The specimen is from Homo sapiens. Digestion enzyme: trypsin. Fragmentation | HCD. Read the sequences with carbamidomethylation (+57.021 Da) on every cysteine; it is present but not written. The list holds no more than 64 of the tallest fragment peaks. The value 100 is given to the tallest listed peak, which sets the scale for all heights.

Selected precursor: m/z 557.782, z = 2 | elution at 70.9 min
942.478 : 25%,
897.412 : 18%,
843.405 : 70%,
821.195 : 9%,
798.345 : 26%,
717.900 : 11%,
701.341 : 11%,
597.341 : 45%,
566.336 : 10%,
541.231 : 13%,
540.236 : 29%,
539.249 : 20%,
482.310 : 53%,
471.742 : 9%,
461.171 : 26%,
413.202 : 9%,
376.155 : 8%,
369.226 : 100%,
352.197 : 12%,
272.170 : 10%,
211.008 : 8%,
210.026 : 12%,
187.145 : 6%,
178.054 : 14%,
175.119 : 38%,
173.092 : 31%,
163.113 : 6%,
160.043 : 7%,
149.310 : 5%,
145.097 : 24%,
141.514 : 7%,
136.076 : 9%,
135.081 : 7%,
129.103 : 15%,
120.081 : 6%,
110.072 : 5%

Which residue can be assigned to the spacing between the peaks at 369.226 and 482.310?
It works out to 113.084, which fits leucine or isoleucine (L/I) (residue mass 113.084).

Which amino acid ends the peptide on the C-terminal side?
Arginine (R).

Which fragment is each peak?
- y1, 175.119
- y2, 272.170
- y3, 369.226
- y4, 482.310
- y5, 597.341
- b8, 843.405
- y3-NH3, 352.197

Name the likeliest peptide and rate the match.
#1 VM[Oxidation]VDGDIPPR (prob. 95%)

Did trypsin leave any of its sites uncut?
Count: 0.

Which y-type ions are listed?
y1, y2, y3, y4 and y5.

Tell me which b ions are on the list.
b8.

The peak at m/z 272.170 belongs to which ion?
At m/z 272.170 the ion is y2, which denotes the last 2 residues (PR), charge 1+.